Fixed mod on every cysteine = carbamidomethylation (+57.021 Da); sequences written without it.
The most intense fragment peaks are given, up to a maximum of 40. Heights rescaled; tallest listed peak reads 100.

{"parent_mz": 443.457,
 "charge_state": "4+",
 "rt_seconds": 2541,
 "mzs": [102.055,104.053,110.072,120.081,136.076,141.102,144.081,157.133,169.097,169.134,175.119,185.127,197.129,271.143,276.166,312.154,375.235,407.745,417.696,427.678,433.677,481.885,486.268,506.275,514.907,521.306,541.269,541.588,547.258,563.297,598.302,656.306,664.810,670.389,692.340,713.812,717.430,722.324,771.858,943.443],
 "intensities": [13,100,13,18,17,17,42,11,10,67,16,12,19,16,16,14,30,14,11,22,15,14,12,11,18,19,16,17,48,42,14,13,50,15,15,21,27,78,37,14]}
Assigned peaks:
102.055 → imm(E)
104.053 → imm(M)
110.072 → imm(H)
169.134 → internal-PV-CO
175.119 → y1
197.129 → internal-PV
276.166 → y2
312.154 → internal-PVD
375.235 → y3
481.885 → y12^3+
506.275 → y4
514.907 → y13^3+
547.258 → y14^3+
563.297 → y5
664.810 → y11^2+
692.340 → y6
713.812 → y12-NH3^2+
722.324 → y12^2+
771.858 → y13^2+
943.443 → y8
What it could be: {"MPVDNRN(+0.98)HNEGMVTR": "40%", "MPVDN(+0.98)RNHNEGMVTR": "35%", "MPVDNRNHN(+0.98)EGMVTR": "25%"}
Too few site-determining ions to place the modification firmly.
Species: Homo sapiens
Observed mass: 1769.799 Da

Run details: Source species: Homo sapiens. These are HCD spectra.